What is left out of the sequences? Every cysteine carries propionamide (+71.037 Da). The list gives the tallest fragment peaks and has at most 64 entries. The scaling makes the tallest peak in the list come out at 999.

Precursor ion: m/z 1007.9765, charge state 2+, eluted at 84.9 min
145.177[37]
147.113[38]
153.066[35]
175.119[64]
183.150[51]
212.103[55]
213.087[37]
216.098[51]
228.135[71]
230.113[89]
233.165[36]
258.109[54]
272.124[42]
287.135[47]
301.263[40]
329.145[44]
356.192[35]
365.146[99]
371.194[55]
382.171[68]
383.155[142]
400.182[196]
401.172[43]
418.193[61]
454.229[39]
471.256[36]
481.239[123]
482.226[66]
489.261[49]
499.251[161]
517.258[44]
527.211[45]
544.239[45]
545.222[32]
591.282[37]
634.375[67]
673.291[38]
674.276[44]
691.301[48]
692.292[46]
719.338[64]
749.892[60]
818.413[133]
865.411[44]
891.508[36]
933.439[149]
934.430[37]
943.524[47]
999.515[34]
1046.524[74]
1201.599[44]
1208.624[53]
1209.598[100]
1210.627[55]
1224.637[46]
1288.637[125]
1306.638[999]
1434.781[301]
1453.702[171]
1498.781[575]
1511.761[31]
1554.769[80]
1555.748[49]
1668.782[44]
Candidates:
* SSTANTFPYIDVQNSNTR: very high, 99%
Precursor mass error: -0.4 ppm | Matched intensity: 43% | Cleavages seen: 11 of 17 | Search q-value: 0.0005 | Protein: Putative ABC transporter (ycf24, A0A891ZP41) | Neutral mass: 2013.938 Da
Identified fragments:
145.177[37] ?
147.113[38] ?
153.066[35] ?
175.119[64] y1
183.150[51] ?
212.103[55] ?
213.087[37] ?
216.098[51] int(NT)
228.135[71] int(VQ)
230.113[89] ?
233.165[36] ?
258.109[54] b3-18
272.124[42] ?
287.135[47] int(TAN)
301.263[40] ?
329.145[44] b4-18
356.192[35] ?
365.146[99] ?
371.194[55] ?
382.171[68] ?
383.155[142] ?
400.182[196] ?
401.172[43] ?
418.193[61] ?
454.229[39] ?
471.256[36] ?
481.239[123] ?
482.226[66] ?
489.261[49] ?
499.251[161] ?
517.258[44] ?
527.211[45] ?
544.239[45] b6-18
545.222[32] b6-17
591.282[37] y5
634.375[67] ?
673.291[38] ?
674.276[44] ?
691.301[48] b7-18
692.292[46] b7-17
719.338[64] y6
749.892[60] ?
818.413[133] y7
865.411[44] ?
891.508[36] ?
933.439[149] y8
934.430[37] ?
943.524[47] ?
999.515[34] ?
1046.524[74] y9
1201.599[44] ?
1208.624[53] ?
1209.598[100] y10
1210.627[55] ?
1224.637[46] ?
1288.637[125] y11-18
1306.638[999] y11
1434.781[301] ?
1453.702[171] y12
1498.781[575] ?
1511.761[31] ?
1554.769[80] y13
1555.748[49] ?
1668.782[44] y14

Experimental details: Sample details: method: Q Exactive HF. The digest was prepared with trypsin. Method used for fragmentation: HCD.